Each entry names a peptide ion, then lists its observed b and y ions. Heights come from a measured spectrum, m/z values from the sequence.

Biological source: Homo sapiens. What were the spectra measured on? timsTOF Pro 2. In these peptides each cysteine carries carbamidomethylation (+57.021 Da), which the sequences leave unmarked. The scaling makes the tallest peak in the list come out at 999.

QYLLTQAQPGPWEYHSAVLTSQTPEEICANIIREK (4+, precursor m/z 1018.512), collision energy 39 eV
292.1292 530 b2
405.2133 703 b3
518.2973 956 b4
619.3450 432 b5
736.3823 635 y12(2+)
747.4036 697 b6
818.4407 537 b7
843.5047 111 y7
946.4993 820 b8
985.9734 999 b17(2+)
1051.0515 672 y18(2+)
1130.0861 506 y20(2+)
1186.0895 487 b21(2+)

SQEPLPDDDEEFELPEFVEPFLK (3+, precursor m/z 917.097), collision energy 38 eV
345.1405 683 b3
407.2653 429 y3
442.1932 372 b4
504.3181 269 y4
553.3000 999 y9(2+)
555.2773 947 b5
609.8421 471 y10(2+)
633.3607 467 y5
652.3301 368 b6
674.3634 122 y11(2+)
732.4291 236 y6
879.4975 400 y7
1008.5400 415 y8
1098.0070 368 y18(2+)
1105.5928 655 y9
1203.0754 537 y20(2+)
1218.6769 250 y10
1255.4961 127 b11
1347.7195 264 y11
1402.5645 231 b12
1531.6071 368 b13
1644.6912 155 b14

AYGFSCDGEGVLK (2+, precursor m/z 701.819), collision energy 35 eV
235.1077 293 b2
292.1292 274 b3
416.2867 563 y4
439.1976 203 b4
526.2296 334 b5
545.3293 353 y5
602.3508 173 y6
717.3777 304 y7
877.4084 999 y8
964.4404 804 y9
1111.5088 289 y10
1168.5303 676 y11
1256.5253 199 b12

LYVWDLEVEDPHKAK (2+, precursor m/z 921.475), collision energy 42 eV
218.1499 481 y2
277.1547 619 b2
346.2449 641 y3
376.2231 293 b3
562.3024 293 b4
580.3566 999 y5
677.3293 458 b5
695.3835 467 y6
790.4134 215 b6
824.4261 330 y7
919.4560 238 b7
923.4945 472 y8
1018.5244 394 b8
1052.5371 403 y9
1147.5670 50 b9
1165.6212 211 y10
1262.5940 266 b10
1280.6481 463 y11
1466.7274 270 y12
1496.7056 197 b12
1565.7958 234 y13
1624.8005 211 b13

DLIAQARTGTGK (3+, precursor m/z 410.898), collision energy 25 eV
229.1183 317 b2
362.2034 628 y4
409.7276 817 y8(2+)
445.2462 983 y9(2+)
463.2511 575 y5
501.7882 999 y10(2+)
542.7909 585 b11(2+)
619.3522 387 y6
690.3893 687 y7
818.4479 446 y8
889.4850 376 y9

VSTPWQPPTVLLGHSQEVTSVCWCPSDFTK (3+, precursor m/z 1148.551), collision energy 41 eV
699.3461 999 b6
854.3713 300 y7
864.9570 486 b16(2+)
1062.9594 440 y18(2+)
1176.0433 213 y20(2+)
1200.4812 318 y9
1324.6278 86 y23(2+)
1373.1542 123 y24(2+)
1375.6569 259 b24(2+)

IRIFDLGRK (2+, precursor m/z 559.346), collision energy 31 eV
473.3195 961 y4
530.3449 532 b4
645.3719 999 b5
735.4148 501 y6
758.4559 258 b6
815.4774 175 b7
848.4988 254 y7
971.5785 179 b8

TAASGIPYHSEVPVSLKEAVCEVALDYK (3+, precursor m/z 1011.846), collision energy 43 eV
331.1612 921 b4
425.2031 829 y3
501.2668 759 b6
538.2872 991 y4
607.2960 658 b12(2+)
609.3243 782 y5
648.8107 380 y11(2+)
712.8582 999 y12(2+)
898.4418 279 b9
910.9767 736 y16(2+)
933.9835 759 b18(2+)
960.5110 859 y17(2+)
1019.0362 403 b20(2+)
1025.0322 318 y18(2+)
1096.5343 77 y9
1167.5714 186 y10
1213.1071 194 b23(2+)
1213.5848 170 b12
1248.6256 380 b24(2+)
1267.1357 891 y22(2+)
1296.6140 434 y11
1305.1676 542 b25(2+)
1323.6779 619 y23(2+)
1362.6812 713 b26(2+)
1409.7059 519 b14
1431.2231 480 y26(2+)

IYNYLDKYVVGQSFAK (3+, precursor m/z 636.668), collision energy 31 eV
277.1547 360 b2
368.7030 393 y7(2+)
391.1976 440 b3
452.2504 146 y4
537.2687 336 b8(2+)
554.2609 273 b4
563.8164 386 y10(2+)
580.3090 146 y5
621.3299 303 y11(2+)
636.3372 340 b10(2+)
637.3304 999 y6
667.3450 103 b5
677.8719 559 y12(2+)
736.3988 649 y7
759.4036 460 y13(2+)
816.4250 420 y14(2+)
835.4672 233 y8
897.9567 669 y15(2+)
910.4669 336 b7
998.5306 320 y9
1073.5303 406 b8
1126.6255 210 y10
1172.5986 313 b9
1241.6525 176 y11

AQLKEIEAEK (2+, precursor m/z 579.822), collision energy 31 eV
313.1870 187 b3
347.1925 999 y3
441.2820 316 b4
476.2351 439 y4
589.3192 525 y5
683.4086 208 b6
718.3618 639 y6
812.4512 582 b7
846.4567 618 y7
883.4883 453 b8
959.5408 769 y8
1012.5309 251 b9

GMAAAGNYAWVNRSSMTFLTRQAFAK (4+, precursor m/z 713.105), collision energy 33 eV
260.1064 897 b3
331.1435 342 b4
402.1806 520 b5
436.2554 404 y4
821.4628 410 y7
928.9936 267 y16(2+)
1022.0333 609 y17(2+)
1057.5519 999 y18(2+)
1081.6152 260 y9
1139.0835 547 y19(2+)
1224.6157 370 y21(2+)
1260.1343 540 y22(2+)
1313.7035 62 y11